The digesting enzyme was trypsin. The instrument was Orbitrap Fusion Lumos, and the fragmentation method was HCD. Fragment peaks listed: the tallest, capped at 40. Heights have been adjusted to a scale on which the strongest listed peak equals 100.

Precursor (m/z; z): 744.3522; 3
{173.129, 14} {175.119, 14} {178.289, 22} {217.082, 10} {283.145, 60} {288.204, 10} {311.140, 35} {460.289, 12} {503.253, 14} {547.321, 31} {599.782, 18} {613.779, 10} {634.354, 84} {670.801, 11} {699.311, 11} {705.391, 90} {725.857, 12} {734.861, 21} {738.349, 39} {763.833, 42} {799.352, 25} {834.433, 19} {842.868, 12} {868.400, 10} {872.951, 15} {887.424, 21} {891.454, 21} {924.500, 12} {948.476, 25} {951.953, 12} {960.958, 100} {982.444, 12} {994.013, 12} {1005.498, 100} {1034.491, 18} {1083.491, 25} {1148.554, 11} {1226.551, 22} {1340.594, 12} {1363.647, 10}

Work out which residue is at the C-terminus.
Arginine (R).

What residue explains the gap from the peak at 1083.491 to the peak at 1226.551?
Delta = 143.060; match: glutamate (E) with methylation (residue mass 143.058).

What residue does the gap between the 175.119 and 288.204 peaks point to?
Observed 113.085, residue mass 113.084, matched to leucine or isoleucine (L/I).

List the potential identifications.
YFFSSHVNTE[Methyl]GGGEASSTAIR
Match probability: 90%

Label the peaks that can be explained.
| m/z | ion |
|---|---|
| 175.119 | y1 |
| 283.145 | a2 |
| 288.204 | y2 |
| 311.140 | b2 |
| 460.289 | y4 |
| 503.253 | y11(2+) |
| 547.321 | y5 |
| 613.779 | b10(2+) |
| 634.354 | y6 |
| 670.801 | b12(2+) |
| 699.311 | b13(2+) |
| 705.391 | y7 |
| 738.349 | precursor-H2O(3+) |
| 763.833 | b14(2+) |
| 799.352 | b15(2+) |
| 834.433 | y8 |
| 842.868 | b16(2+) |
| 868.400 | b7 |
| 887.424 | y18(2+) |
| 891.454 | y9 |
| 948.476 | y10 |
| 951.953 | y19-H2O(2+) |
| 960.958 | y19(2+) |
| 982.444 | b8 |
| 1005.498 | y11 |
| 1034.491 | y20(2+) |
| 1083.491 | b9 |
| 1148.554 | y12 |
| 1226.551 | b10 |
| 1340.594 | b12 |
| 1363.647 | y14 |